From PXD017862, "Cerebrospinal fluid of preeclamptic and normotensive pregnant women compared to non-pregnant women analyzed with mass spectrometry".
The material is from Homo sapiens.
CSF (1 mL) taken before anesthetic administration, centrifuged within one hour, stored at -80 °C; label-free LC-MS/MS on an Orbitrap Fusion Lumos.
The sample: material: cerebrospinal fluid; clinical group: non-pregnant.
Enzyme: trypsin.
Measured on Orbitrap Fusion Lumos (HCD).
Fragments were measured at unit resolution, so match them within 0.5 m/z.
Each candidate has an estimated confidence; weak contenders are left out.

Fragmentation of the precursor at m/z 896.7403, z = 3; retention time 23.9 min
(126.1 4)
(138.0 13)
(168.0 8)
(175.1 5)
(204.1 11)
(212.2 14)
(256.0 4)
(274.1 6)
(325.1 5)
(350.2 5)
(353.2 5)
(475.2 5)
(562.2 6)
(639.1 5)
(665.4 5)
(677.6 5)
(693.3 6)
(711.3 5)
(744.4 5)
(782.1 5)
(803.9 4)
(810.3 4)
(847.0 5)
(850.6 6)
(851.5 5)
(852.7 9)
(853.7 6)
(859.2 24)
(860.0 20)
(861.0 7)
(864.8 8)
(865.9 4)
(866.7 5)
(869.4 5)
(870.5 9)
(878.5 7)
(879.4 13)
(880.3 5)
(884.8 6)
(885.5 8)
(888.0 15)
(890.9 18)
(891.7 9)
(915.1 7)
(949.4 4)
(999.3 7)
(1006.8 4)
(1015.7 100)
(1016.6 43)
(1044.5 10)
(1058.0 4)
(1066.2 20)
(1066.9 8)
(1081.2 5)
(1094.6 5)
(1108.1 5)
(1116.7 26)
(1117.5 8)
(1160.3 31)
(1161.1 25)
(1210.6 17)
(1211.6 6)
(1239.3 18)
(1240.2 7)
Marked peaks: y19(2+) = 1015.7 | y22(2+) = 1160.3 | y21(2+) = 1116.7 | y20(2+) = 1066.2 | prec-H2O(3+) = 890.9 | y24(2+) = 1239.3 | y23(2+) = 1210.6 | b2 = 212.2 | b18(2+) = 870.5 | y8(2+) = 475.2 | y1 = 175.1 | b4-NH3 = 353.2 | y8 = 949.4
Leading candidate: NPGTSTTPSQPNSAGVQDTEMGPCRR (0.90)
PTMs: none | Bond coverage: 8 of 25 | Source protein: Insulin-like growth factor-binding protein 6 (IGFBP6, P24592) | Location: 140-165 | Protein's organism: Homo sapiens | Precursor neutral mass: 2687.199 Da | Residues the ladder does not order: N1-P2, P8-D18, T19-R25